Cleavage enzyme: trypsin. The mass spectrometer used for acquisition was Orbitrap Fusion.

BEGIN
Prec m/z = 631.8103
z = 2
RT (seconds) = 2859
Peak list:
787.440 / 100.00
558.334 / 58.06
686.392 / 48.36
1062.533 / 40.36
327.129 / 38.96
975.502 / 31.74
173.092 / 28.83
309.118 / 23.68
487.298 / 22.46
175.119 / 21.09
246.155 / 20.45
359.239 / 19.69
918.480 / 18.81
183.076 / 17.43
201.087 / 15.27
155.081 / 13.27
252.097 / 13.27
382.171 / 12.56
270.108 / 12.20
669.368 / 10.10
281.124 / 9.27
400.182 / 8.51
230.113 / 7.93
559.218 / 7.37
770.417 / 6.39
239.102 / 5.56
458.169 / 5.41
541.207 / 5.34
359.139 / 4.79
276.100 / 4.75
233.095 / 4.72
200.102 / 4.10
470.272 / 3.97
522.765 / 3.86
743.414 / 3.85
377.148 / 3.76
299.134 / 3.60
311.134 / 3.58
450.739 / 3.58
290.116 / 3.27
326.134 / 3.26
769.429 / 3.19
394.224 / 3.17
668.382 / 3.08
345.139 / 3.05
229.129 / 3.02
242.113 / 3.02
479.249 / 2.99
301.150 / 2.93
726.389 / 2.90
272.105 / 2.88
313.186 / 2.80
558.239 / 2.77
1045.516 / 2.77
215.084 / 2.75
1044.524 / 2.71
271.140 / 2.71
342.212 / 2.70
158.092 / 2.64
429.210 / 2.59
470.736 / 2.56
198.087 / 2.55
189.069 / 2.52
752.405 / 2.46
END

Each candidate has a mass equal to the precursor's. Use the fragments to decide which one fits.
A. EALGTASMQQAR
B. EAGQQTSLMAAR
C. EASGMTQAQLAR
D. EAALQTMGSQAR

Chosen: C (EASGMTQAQLAR). In terms of matched b and y ions, the counts are 4 for A, 4 for B, 13 for C and 4 for D.

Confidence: 99%
Ions assigned: y1 at 175.119; y2 at 246.155; y3 at 359.239; y4 at 487.298; y5 at 558.334; y6 at 686.392; y7 at 787.440; y7++ at 394.224; y8 at 918.480; y9 at 975.502; y10 at 1062.533; b2 at 201.087; b4 at 345.139; y1-NH3 at 158.092; y2-NH3 at 229.129; y3-NH3 at 342.212; y4-NH3 at 470.272; y6-NH3 at 669.368; y7-H2O at 769.429; y7-NH3 at 770.417; y8-H2O++ at 450.739; y9-H2O++ at 479.249; y10-H2O at 1044.524; y10-NH3 at 1045.516; y10-H2O++ at 522.765; b2-H2O at 183.076; b3-H2O at 270.108; b4-H2O at 327.129; b5-H2O at 458.169; b6-H2O at 559.218; a2 at 173.092; int GM at 189.069; int QA at 200.102; int MT-H2O at 215.084; int TQ at 230.113; int MT at 233.095; int GMT-H2O at 272.105; int SGM at 276.100; int GMT at 290.116; int TQA at 301.150; int AQL at 313.186; int SGMT at 377.148; int TQAQ at 429.210